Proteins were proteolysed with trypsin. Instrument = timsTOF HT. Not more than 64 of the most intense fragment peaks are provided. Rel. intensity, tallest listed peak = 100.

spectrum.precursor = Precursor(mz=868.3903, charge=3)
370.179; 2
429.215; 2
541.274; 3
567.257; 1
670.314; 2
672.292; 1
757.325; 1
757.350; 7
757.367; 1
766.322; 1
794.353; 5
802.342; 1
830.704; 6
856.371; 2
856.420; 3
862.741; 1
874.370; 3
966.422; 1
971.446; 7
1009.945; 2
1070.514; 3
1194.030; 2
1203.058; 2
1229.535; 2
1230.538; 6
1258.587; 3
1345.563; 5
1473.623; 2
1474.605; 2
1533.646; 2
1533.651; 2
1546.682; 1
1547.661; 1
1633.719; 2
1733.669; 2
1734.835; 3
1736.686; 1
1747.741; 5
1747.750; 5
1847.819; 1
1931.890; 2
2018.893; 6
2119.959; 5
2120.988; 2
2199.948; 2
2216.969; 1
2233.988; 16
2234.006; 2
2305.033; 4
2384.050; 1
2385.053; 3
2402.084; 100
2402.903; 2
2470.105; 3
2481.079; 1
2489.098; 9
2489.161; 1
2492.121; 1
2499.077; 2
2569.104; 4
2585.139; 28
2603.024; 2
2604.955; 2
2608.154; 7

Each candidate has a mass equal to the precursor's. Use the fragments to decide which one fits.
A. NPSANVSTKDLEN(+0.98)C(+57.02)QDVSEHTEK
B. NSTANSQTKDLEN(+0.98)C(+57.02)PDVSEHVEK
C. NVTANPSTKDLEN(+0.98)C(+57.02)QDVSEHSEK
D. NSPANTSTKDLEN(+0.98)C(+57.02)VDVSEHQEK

D. The b and y ions that match come to 6 for A, 2 for B, 1 for C and 26 for D.

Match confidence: 0.99
Ions assigned:
mz,ion
370.179,b4
541.274,y4
567.257,b6-H2O
670.314,y5
672.292,b7
757.350,y6
794.353,y13++
856.420,y7
874.370,b16++
966.422,y16++
971.446,y8
1009.945,y17++
1070.514,y9
1230.538,y10
1258.587,b12
1345.563,y11
1474.605,y12
1533.646,b14
1747.741,b16
1931.890,y16
2018.893,y17
2119.959,y18
2199.948,b20
2216.969,y19-NH3
2233.988,y19
2305.033,y20
2384.050,y21-H2O
2385.053,y21-NH3
2402.084,y21
2489.098,y22